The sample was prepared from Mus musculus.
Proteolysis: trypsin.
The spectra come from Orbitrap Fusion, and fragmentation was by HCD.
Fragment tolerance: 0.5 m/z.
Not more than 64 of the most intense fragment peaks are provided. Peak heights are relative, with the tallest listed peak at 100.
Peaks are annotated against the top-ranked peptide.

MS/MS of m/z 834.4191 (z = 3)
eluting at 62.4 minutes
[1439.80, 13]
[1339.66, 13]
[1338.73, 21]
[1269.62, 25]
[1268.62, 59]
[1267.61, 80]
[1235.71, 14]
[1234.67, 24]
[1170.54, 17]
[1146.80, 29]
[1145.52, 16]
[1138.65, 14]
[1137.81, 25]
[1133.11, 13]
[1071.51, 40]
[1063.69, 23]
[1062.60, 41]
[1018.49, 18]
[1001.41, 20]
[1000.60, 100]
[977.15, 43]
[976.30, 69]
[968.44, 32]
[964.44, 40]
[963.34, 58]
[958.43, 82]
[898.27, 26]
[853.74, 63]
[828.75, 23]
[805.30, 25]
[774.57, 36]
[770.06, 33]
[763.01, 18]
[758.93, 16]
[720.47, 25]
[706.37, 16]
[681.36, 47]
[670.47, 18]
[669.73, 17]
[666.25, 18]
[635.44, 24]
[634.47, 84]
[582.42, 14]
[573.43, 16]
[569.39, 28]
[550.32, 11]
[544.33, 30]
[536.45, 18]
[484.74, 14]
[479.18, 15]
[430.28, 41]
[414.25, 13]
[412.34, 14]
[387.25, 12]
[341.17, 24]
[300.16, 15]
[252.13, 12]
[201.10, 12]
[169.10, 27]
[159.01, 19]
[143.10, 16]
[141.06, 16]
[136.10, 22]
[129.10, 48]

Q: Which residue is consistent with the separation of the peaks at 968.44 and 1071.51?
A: The spacing of 103.07 matches cysteine (C), whose residue mass is 103.01.

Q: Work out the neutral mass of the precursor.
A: In daltons, 2500.235, from (m/z − 1.00728) × 3.

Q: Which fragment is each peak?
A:
* 430.28 = y_4
* 544.33 = y_5
* 681.36 = y_6
* 341.17 = y_6++
* 968.44 = y_9
* 484.74 = y_9++
* 1071.51 = y_10
* 536.45 = y_10++
* 1170.54 = y_11
* 1267.61 = y_12
* 634.47 = y_12++
* 1338.73 = y_13
* 669.73 = y_13++
* 1439.80 = y_14
* 720.47 = y_14++
* 770.06 = y_15++
* 805.30 = y_16++
* 898.27 = y_17++
* 1137.81 = y_20++
* 414.25 = b_3
* 706.37 = b_5
* 1062.60 = b_8
* 582.42 = b_9++
* 1234.67 = b_10
* 666.25 = b_11++
* 412.34 = y_4-H2O
* 1145.52 = b_9-H2O
* 963.34 = y_18++ or b_7
* 828.75 = precursor-H2O+++
* 136.10 = Y immonium
* 159.01 = W immonium
* 1063.69 = b_8 iso1
* 1235.71 = b_10 iso1
* 1268.62 = y_12 iso1
* 1339.66 = y_13 iso1

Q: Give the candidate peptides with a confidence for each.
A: KVWYEWAVTAPVCSSIHNPTGR
Estimated probability: 0.99

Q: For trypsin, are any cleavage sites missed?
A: It contains 1, located after K1.

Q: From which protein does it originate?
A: Protein arginine N-methyltransferase 5 (Prmt5, Q8CIG8), residues 610 to 631.

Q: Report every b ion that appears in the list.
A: b3, b5, b8, b9, b10 and b11.

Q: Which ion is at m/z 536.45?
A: m/z: 536.45 | Ion: y_10++ | Description: the last 10 residues (CSSIHNPTGR), charge 2+